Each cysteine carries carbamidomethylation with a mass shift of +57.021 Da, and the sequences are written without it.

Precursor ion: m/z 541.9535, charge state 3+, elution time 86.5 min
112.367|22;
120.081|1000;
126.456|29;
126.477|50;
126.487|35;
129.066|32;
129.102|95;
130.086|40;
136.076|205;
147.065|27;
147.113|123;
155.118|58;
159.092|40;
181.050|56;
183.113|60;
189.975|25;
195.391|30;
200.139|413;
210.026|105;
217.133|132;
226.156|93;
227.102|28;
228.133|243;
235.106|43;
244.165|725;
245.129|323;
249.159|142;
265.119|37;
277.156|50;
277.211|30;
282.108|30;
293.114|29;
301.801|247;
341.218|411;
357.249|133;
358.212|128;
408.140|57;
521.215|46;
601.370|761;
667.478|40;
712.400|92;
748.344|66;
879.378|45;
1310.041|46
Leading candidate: NLLYEDFQPFLPK [secure]
Modified residues: none | Formula: C79H114N16O21 | Calculated mass: 1622.8344 Da | Bond coverage: 7 of 12 | Organism: Sordaria macrospora | Neutral mass: 1622.839 Da
Ion assignments: 120.081: imm. F; 129.102: y1-H2O; 130.086: y1-NH3; 136.076: imm. Y; 147.113: y1; 200.139: a2; 217.133: int. PF-CO; 226.156: y2-H2O; 228.133: b2; 244.165: y2; 245.129: int. PF; 249.159: int. LY-CO; 265.119: int. YE-CO; 277.156: int. LY; 293.114: int. YE; 341.218: b3; 357.249: y3; 358.212: int. PFL; 408.140: int. YED; 601.370: y5; 712.400: y6-NH3; 748.344: b6

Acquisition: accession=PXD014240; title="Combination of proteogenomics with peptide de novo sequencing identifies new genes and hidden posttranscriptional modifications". Sample: Sordaria macrospora. Digestion was done with trypsin.